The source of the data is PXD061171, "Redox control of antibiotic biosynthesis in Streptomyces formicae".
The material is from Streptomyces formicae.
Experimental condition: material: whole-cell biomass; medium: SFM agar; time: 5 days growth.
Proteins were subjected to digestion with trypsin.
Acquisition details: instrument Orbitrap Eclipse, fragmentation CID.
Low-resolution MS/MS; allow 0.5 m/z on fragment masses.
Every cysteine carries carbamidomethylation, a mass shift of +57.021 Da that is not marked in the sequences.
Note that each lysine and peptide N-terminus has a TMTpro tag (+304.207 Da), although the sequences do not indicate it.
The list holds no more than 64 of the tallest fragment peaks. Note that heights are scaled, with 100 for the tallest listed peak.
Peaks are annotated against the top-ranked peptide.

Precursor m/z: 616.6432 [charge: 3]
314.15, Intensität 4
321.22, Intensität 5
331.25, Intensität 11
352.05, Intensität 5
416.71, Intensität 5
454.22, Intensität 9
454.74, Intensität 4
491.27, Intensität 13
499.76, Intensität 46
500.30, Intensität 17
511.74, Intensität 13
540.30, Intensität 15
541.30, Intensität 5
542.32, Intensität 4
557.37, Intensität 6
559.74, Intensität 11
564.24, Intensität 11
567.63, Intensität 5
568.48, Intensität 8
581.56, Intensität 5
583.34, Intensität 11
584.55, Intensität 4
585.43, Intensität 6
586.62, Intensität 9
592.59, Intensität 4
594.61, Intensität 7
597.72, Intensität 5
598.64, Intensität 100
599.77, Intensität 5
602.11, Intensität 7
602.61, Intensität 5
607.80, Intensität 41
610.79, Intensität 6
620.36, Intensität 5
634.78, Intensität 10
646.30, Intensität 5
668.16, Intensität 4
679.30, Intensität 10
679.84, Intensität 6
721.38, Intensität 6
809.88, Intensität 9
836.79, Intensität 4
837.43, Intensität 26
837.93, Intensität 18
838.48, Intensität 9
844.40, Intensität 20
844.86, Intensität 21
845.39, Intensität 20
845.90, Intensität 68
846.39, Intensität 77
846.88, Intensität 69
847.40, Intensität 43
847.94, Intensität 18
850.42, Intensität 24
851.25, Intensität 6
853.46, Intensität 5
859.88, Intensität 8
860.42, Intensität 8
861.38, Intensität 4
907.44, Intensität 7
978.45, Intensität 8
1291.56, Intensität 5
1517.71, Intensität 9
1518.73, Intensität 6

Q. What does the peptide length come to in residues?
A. It has 14 residues.

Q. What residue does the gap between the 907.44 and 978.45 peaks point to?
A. The gap is 71.01, which matches alanine (A), residue mass 71.04.

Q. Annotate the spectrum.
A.
331.25  y2 +RR
557.37  y4 +PE
499.76  y9²⁺
564.24  y10²⁺ +E
679.30  y12²⁺ +ET
491.27  b2 +GE
620.36  b3 +E
721.38  b4 +T
850.42  b5 +E
907.44  b6 +G
454.22  b6²⁺
978.45  b7 +A
1291.56  b10 +GQQ
646.30  b10²⁺
1517.71  b12 +PE
837.43  b13²⁺ +R
314.15  y2-NH3
540.30  y4-NH3
853.46  y7-NH3
610.79  prec-H2O³⁺
541.30  y4-NH3 iso1
851.25  b5 iso1
1518.73  b12 iso1

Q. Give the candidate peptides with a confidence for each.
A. GEETEGAGQQPERR (99%)

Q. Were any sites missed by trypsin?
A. Missed sites: 1, after R13.

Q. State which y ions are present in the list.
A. y2, y4, y9, y10 and y12.

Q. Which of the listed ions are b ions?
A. b2, b3, b4, b5, b6, b7, b10, b12 and b13.

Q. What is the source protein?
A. N-acetylmuramoyl-L-alanine amidase (KY5_5644c, A0A291QGD0), residues 2 to 15.